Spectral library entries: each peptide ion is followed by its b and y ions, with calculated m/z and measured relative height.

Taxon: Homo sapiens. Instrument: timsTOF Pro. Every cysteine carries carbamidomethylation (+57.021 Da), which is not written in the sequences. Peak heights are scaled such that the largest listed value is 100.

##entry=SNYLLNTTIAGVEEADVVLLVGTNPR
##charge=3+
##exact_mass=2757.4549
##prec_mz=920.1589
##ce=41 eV
m/z | Relative intensity | assignment
487.262 | 100 | y4
907.452 | 63 | b8
1382.764 | 62 | y13
1020.536 | 58 | b9
478.230 | 51 | b4
1253.721 | 49 | y12
643.352 | 43 | y6
591.314 | 43 | b5
869.520 | 40 | y8
544.284 | 38 | y5
756.436 | 38 | y7
1067.657 | 32 | y10
365.146 | 32 | b3
1376.706 | 31 | b13
968.589 | 22 | y9
705.357 | 6 | b6
END

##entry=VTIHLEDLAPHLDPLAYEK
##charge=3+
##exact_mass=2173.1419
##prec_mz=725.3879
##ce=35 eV
m/z | Relative intensity | assignment
591.811 | 100 | y10^2+
613.830 | 62 | b11^2+
930.978 | 62 | y16^2+
776.412 | 61 | b14^2+
683.872 | 52 | y12^2+
727.886 | 52 | b13^2+
805.907 | 52 | y14^2+
835.420 | 51 | y7
627.330 | 42 | y11^2+
276.155 | 39 | y2
862.449 | 39 | y15^2+
1454.764 | 38 | b13
868.473 | 36 | b16^2+
1085.563 | 36 | y9
510.256 | 34 | y4
720.393 | 34 | y6
992.541 | 32 | b9
948.504 | 23 | y8
808.420 | 20 | b7
564.350 | 14 | b5
1253.652 | 5 | y11
END

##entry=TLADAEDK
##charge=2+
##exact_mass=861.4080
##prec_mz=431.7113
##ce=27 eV
m/z | Relative intensity | assignment
648.284 | 100 | y6
761.368 | 77 | y7
262.140 | 71 | y2
462.219 | 71 | y4
577.246 | 55 | y5
END

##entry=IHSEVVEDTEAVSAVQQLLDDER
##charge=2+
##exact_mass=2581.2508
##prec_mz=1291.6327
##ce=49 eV
m/z | Relative intensity | assignment
1186.606 | 100 | y10
1396.659 | 99 | b13
251.150 | 87 | b2
467.225 | 79 | b4
665.362 | 72 | b6
566.293 | 68 | b5
1016.501 | 64 | y8
794.404 | 49 | b7
909.431 | 41 | b8
888.442 | 29 | y7
1273.638 | 23 | y11
1139.521 | 8 | b10
1309.627 | 8 | b12
END

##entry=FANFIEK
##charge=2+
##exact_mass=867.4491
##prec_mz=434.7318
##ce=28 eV
m/z | Relative intensity | assignment
721.388 | 100 | y6
276.155 | 74 | y2
333.156 | 73 | b3
650.351 | 65 | y5
389.239 | 61 | y3
536.308 | 46 | y4
END

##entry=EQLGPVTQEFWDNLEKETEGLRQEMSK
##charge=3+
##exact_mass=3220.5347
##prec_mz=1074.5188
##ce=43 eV
m/z | Relative intensity | assignment
371.193 | 100 | b3
365.185 | 66 | y3
1120.536 | 61 | y18^2+
1047.002 | 60 | y17^2+
1426.182 | 53 | y24^2+
725.383 | 51 | b7
896.449 | 50 | y15^2+
624.335 | 47 | b6
1129.552 | 42 | b10
258.108 | 35 | b2
953.962 | 35 | y16^2+
1349.145 | 34 | y22^2+
948.493 | 32 | y8
718.364 | 29 | y12^2+
1299.611 | 29 | y21^2+
1397.671 | 27 | y23^2+
1178.583 | 26 | y10
1429.186 | 26 | b24^2+
1564.764 | 14 | y13
428.214 | 12 | b4
1430.659 | 4 | b12
END

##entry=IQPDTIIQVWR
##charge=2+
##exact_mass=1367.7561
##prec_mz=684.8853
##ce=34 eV
m/z | Relative intensity | assignment
1127.621 | 100 | y9
701.409 | 38 | y5
915.541 | 37 | y7
814.493 | 34 | y6
588.325 | 26 | y4
1030.568 | 25 | y8
242.150 | 24 | b2
361.198 | 20 | y2
781.445 | 19 | b7
909.504 | 19 | b8
555.277 | 14 | b5
460.267 | 14 | y3
668.361 | 8 | b6
END

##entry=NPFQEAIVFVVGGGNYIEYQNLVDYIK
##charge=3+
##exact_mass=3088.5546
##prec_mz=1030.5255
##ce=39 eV
m/z | Relative intensity | assignment
1046.531 | 100 | b9
864.483 | 99 | y7
487.230 | 76 | b4
800.394 | 66 | b7
899.462 | 53 | b8
637.356 | 40 | y5
1155.604 | 35 | y9
1244.667 | 33 | b11
1397.731 | 33 | y11
END

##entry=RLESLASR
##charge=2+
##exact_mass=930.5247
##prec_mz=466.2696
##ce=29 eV
m/z | Relative intensity | assignment
757.420 | 100 | b7
662.347 | 76 | y6
446.272 | 62 | y4
486.267 | 59 | b4
670.388 | 48 | b6
775.431 | 38 | y7
599.351 | 38 | b5
END

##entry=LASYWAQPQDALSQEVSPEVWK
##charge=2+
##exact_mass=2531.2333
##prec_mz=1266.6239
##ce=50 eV
m/z | Relative intensity | assignment
1188.589 | 100 | y10
973.499 | 83 | y8
333.192 | 70 | y2
844.456 | 65 | y7
432.261 | 52 | y3
745.388 | 51 | y6
820.399 | 49 | b7
658.356 | 48 | y5
435.224 | 42 | b4
621.303 | 40 | b5
692.340 | 28 | b6
1344.658 | 27 | b12
1688.792 | 17 | b15
917.452 | 15 | b8
END

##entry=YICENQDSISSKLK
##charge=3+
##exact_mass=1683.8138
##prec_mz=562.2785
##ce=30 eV
m/z | Relative intensity | assignment
562.356 | 100 | y5
560.304 | 96 | y10^2+
437.185 | 80 | b3
675.440 | 68 | y6
475.324 | 63 | y4
1248.643 | 63 | y11
704.840 | 48 | y12^2+
762.472 | 47 | y7
877.499 | 42 | y8
1119.600 | 36 | y10
1005.557 | 14 | y9
END

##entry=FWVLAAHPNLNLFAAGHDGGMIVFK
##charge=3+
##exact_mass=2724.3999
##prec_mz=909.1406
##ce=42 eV
m/z | Relative intensity | assignment
988.002 | 100 | b18^2+
566.284 | 91 | y11^2+
575.314 | 91 | b10^2+
950.991 | 79 | y18^2+
334.155 | 78 | b2
617.345 | 75 | b5
1055.039 | 68 | y20^2+
1196.633 | 66 | y23^2+
546.307 | 65 | b4
825.441 | 57 | b7
930.489 | 56 | b17^2+
1202.599 | 54 | y12
751.417 | 50 | y7
1290.154 | 45 | b24^2+
866.444 | 39 | y8
1090.557 | 38 | y21^2+
1131.562 | 9 | y11
END

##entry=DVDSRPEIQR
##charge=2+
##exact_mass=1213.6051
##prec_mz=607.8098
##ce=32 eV
m/z | Relative intensity | assignment
642.357 | 100 | y5
573.263 | 66 | b5
799.358 | 35 | b7
416.262 | 35 | y3
912.442 | 32 | b8
670.315 | 24 | b6
1040.501 | 22 | b9
END

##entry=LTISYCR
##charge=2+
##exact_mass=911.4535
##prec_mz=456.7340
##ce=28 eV
m/z | Relative intensity | assignment
585.245 | 100 | y4
698.329 | 67 | y5
335.150 | 56 | y2
799.377 | 34 | y6
498.213 | 23 | y3
END